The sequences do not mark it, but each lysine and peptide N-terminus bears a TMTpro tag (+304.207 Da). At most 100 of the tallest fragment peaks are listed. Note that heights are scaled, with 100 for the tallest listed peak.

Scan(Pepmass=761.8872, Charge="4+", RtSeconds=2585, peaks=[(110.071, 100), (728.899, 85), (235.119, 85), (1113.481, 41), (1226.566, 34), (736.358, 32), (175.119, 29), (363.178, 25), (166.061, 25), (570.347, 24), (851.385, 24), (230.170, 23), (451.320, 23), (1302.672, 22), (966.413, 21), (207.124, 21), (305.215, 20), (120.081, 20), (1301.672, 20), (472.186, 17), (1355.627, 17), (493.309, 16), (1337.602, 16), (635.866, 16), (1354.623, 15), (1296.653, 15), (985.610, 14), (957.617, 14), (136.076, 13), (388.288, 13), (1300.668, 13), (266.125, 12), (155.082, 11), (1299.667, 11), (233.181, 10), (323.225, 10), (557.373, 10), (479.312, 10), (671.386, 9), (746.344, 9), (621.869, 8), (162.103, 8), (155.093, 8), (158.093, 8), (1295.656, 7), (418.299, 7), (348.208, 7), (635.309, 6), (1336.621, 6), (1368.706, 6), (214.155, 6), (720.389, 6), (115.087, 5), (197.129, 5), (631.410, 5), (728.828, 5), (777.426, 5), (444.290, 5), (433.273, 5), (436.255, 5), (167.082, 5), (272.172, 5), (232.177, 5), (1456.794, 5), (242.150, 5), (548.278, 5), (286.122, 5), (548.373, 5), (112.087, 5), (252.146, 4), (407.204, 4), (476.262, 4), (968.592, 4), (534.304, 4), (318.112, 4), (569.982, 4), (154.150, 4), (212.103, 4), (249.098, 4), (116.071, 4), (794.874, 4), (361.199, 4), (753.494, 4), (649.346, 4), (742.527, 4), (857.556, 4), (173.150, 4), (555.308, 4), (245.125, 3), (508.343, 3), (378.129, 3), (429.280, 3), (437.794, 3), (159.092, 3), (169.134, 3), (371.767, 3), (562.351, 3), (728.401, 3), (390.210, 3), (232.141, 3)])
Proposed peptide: RIPVSQPGMADPHQLFDDTSSAQSR
Confidence: 99%
Formula: C123[13C]7H207N37[15N]2O43S | Calculated mass: 3043.5106 Da | Precursor error: +3.0 ppm | Matched intensity: 69% | Cleavages seen: 17 of 24 | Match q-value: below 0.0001 | Protein: Protein YIF1B (YIF1B, Q5BJH7) | Position in protein: 24-48
Identified fragments: imm. H 110.071, imm. R-NH3 112.087, imm. F 120.081, internal-PG 155.082, y_1-NH3 158.093, internal-PV-CO 169.134, y_1 175.119, internal-PV 197.129, internal-PH-CO 207.124, internal-QL-CO 214.155, internal-PH 235.119, internal-QL 242.150, y_2-NH3 245.125, internal-HQ 266.125, internal-PGM 286.122, whole tag 305.215, internal-MAD 318.112, internal-PHQ 363.178, internal-FDD 378.129, y_3 390.210, b_5^2 429.280, internal-PGMAD 472.186, internal-PHQL 476.262, b_6^2 493.309, y_5 548.278, b_2-NH3 557.373, b_8^2 570.347, y_6 635.309, b_9^2 635.866, b_10^2 671.386, b_11-NH3^2 720.389, b_11^2 728.899, y_7 736.358, y_13^2 746.344, b_4-NH3 753.494, b_12^2 777.426, y_14^2 794.874, y_8 851.385, b_5 857.556, a_6 957.617, y_9 966.413, b_6-NH3 968.592, b_6 985.610, y_10 1113.481, y_11 1226.566, y_12-H2O 1336.621, y_12-NH3 1337.602, y_12 1354.623, y_12 M+1 1355.627, b_11 1456.794

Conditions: organism=Homo sapiens. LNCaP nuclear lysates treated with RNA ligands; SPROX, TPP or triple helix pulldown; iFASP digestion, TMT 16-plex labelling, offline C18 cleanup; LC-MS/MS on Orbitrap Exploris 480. Conditions of this sample: strain: LNCaP; material: nuclear lysate. Protein cleavage by trypsin. MS2 spectra: HCD, acquired on Orbitrap Exploris 480.